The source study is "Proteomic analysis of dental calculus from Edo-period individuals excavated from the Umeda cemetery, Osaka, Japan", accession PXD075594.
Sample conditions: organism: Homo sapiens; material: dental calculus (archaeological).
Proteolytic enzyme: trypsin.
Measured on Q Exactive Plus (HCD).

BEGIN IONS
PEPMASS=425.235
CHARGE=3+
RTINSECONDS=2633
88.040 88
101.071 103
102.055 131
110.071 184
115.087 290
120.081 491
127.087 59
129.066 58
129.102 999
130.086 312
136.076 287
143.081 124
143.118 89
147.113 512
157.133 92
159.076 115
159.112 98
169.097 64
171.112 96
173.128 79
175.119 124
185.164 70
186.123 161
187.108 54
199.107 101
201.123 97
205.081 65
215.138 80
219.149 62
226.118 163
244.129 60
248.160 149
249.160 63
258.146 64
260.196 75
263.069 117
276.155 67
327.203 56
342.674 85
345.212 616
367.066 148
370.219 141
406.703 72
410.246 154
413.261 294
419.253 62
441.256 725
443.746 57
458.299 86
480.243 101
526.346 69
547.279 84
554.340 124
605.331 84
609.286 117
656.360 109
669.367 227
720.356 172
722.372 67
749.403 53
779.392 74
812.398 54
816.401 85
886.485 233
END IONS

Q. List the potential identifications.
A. ARAAALN(deam)M(ox)IPTK - 0.99

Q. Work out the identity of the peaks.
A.
129.102 → y1-H2O
130.086 → y1-NH3
147.113 → y1
248.160 → y2
327.203 → y3-H2O
345.212 → y3
370.219 → b4
413.261 → a5
441.256 → b5
458.299 → y4
526.346 → a6
554.340 → b6
605.331 → y5
656.360 → y6-CH4SO
669.367 → b7
720.356 → y6
816.401 → b8

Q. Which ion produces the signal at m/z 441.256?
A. What appears at m/z 441.256 is b5, namely the first 5 residues (ARAAA), charge 1+.

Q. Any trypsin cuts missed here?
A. 1 missed, following R2.